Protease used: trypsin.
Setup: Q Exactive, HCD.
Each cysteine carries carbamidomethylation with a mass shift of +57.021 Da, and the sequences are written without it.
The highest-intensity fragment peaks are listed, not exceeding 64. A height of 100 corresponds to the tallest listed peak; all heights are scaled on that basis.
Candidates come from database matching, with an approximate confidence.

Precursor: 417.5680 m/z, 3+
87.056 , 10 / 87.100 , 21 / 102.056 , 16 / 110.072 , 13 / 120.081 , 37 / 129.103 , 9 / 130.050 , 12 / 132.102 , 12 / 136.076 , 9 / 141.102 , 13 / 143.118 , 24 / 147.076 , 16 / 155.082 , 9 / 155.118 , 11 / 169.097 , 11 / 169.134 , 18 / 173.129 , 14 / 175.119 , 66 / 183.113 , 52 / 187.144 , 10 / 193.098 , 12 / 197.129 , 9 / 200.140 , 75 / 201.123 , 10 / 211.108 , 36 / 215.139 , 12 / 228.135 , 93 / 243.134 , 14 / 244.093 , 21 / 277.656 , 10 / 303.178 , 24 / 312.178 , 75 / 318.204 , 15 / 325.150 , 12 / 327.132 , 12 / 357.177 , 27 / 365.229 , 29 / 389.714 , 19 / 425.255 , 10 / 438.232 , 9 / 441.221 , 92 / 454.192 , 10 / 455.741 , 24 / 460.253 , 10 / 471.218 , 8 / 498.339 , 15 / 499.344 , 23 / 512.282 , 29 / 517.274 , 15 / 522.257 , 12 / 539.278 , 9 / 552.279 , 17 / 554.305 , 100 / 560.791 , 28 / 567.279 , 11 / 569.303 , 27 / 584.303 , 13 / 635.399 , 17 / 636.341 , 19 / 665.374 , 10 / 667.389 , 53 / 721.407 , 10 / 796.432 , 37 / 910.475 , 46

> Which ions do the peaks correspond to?
- y1 +R, 175.119
- y2 +H, 312.178
- y3 +E, 441.221
- y4 +L, 554.305
- y4^2, 277.656
- y5 +L, 667.389
- y6 +E, 796.432
- y10^2, 569.303
- b6, 584.303
- y6-H2O^2, 389.714
- y10-NH3^2, 560.791
- b5-NH3, 438.232
- b6-NH3, 567.279
- imm. E, 102.056
- imm. H, 110.072

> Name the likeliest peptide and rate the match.
IAQAAELLEHR, very strong